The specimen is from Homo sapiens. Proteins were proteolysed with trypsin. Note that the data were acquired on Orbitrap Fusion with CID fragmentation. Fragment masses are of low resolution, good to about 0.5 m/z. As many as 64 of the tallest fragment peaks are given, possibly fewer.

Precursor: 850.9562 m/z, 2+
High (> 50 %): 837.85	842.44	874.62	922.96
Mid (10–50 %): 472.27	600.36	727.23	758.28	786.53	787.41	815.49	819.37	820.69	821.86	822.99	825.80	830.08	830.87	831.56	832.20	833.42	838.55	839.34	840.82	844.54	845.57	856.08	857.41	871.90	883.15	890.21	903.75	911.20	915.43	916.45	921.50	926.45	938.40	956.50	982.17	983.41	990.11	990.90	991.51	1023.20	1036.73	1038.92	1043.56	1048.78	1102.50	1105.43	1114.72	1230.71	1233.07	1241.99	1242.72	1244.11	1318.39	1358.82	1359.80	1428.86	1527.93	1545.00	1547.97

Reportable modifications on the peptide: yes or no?
Yes, namely a TMT 6/10/11-plex tag on the N-terminus.

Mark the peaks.
y7 = 787.41; y8 +G = 844.54; y9 +A = 915.43; y12 +EQW = 1358.82; b2 +[TMT6plex]-LE = 472.27; b3 +Q = 600.36; b4 +W = 786.53; b5 +A = 857.41; b5-H2O = 839.34; precursor-H2O++ = 842.44; y9 13C = 916.45

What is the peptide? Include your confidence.
1) [TMT6plex]-LEQWAGQAGAWVR (very high)

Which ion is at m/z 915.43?
Peak at m/z 915.43, assigned y9: the last 9 residues (AGQAGAWVR), charge 1+.

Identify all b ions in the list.
b2, b3, b4 and b5.

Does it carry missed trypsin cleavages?
None.

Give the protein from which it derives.
Epidermal growth factor-like protein 8 (EGFL8, Q99944), residues 225 to 237.